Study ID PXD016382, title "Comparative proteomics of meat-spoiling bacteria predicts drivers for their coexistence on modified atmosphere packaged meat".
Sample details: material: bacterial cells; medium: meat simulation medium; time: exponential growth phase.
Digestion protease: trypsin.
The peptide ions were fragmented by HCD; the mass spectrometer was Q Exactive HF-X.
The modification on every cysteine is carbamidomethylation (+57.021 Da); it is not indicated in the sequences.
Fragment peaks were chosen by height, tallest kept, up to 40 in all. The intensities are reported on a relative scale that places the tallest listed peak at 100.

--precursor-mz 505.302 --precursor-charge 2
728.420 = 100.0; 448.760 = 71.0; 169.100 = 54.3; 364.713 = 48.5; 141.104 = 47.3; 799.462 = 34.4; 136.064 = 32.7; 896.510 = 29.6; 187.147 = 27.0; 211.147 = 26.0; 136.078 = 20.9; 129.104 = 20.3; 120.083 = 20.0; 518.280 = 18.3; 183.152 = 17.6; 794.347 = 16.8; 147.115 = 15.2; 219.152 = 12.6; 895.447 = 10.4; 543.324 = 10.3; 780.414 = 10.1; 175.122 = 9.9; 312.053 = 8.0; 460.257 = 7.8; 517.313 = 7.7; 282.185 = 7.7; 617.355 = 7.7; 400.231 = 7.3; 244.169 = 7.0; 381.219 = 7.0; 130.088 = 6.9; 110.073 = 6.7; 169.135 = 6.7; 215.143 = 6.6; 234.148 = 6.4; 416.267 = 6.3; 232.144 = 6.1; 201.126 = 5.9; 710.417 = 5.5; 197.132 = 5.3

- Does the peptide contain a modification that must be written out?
  Modifications to report: none.

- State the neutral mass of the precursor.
  1008.589 Da [(m/z − 1.00728) × 2].

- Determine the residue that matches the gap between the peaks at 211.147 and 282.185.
  That is a gap of 71.038, so it matches alanine (A) (residue mass 71.037).

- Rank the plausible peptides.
  - IPAPIHSFK (very high, 99%)

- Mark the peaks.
  147.12 y1; 381.22 y3; 518.28 y4; 728.42 y6; 364.71 y6^2; 799.46 y7; 400.23 y7^2; 896.51 y8; 448.76 y8^2; 211.15 b2; 282.19 b3; 129.10 y1-H2O; 130.09 y1-NH3; 183.15 a2; 141.10 PA-CO internal; 169.10 PA internal; 110.07 imm H; 120.08 imm F

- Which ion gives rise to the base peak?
  m/z 728.420 is assigned as y6, that is, the last 6 residues (PIHSFK), charge 1+.

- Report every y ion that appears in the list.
  y1, y3, y4, y6, y7 and y8.

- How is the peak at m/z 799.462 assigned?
  m/z 799.462: y7, the last 7 residues (APIHSFK), charge 1+.

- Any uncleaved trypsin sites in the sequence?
  It has none.